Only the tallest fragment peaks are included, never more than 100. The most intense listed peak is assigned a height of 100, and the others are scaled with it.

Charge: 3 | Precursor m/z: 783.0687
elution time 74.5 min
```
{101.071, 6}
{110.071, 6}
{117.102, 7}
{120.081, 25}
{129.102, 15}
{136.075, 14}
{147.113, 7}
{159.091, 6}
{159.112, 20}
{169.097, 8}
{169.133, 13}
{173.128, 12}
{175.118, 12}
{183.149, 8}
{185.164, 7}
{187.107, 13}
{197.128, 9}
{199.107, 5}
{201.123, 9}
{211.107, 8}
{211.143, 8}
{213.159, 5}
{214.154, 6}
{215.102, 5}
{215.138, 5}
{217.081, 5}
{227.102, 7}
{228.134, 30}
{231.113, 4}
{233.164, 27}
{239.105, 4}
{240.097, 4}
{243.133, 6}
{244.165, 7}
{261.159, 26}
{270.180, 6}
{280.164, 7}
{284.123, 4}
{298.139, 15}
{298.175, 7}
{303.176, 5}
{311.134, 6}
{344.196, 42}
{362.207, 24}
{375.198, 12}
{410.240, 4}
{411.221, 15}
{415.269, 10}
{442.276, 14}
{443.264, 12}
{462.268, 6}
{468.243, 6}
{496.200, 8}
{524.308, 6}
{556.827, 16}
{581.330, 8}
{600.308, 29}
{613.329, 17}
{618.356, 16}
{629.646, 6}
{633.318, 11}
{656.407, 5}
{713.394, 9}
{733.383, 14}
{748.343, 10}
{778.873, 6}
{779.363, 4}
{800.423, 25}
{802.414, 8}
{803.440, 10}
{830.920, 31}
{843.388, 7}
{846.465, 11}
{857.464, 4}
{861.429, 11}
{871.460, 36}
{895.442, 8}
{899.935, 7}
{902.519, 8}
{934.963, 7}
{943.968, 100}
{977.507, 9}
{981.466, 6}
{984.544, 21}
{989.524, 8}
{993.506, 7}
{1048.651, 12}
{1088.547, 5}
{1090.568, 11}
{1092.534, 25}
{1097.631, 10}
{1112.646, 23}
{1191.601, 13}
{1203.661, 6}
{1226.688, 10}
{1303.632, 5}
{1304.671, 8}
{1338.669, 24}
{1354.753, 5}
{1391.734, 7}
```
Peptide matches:
* IFTVPEGPDSTLTKIDEELSR [secure, 99%]
Chemical formula: C103H167N25O37
Calculated monoisotopic mass: 2346.1955 Da
Matched intensity: 35%
From protein: Glutamate decarboxylase, putative (VC_1149, Q9KSV7)
Protein positions: 18-38
Taxon: Vibrio cholerae
Precursor neutral mass: 2346.184 Da
Order not fixed by the main ion series: I1-F2, P8-D9, S10-T11, E17-S20
Ions assigned:
- y1, 175.118
- y5, 633.318
- y6, 748.343
- y7, 861.429
- y8, 989.524
- y9, 1090.568
- y10, 1203.661
- y12, 1391.734
- y14(2+), 802.414
- y15(2+), 830.920
- y16(2+), 895.442
- y17(2+), 943.968
- y18(2+), 993.506
- b2, 261.159
- b3, 362.207
- y17-H2O(2+), 934.963
- b3-H2O, 344.196
- b4-H2O, 443.264
- a2, 233.164
- internal TVP-H2O, 280.164
- internal PEG, 284.123
- internal TVP, 298.175
- internal PEGPD, 496.200
- F immonium, 120.081

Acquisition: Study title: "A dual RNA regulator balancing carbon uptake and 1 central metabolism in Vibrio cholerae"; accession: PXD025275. The sample is from Vibrio cholerae O1 biovar El Tor str. N16961. The sample: material: cell lysate immunoprecipitate; genotype: wild type with SPA-tagged vcdP over-expression plasmid; treatment: anti-FLAG pull-down; medium: LB; time: mid-log phase. Digestion of the proteins employed trypsin. Fragmentation was carried out by HCD, with Q Exactive Plus as the instrument.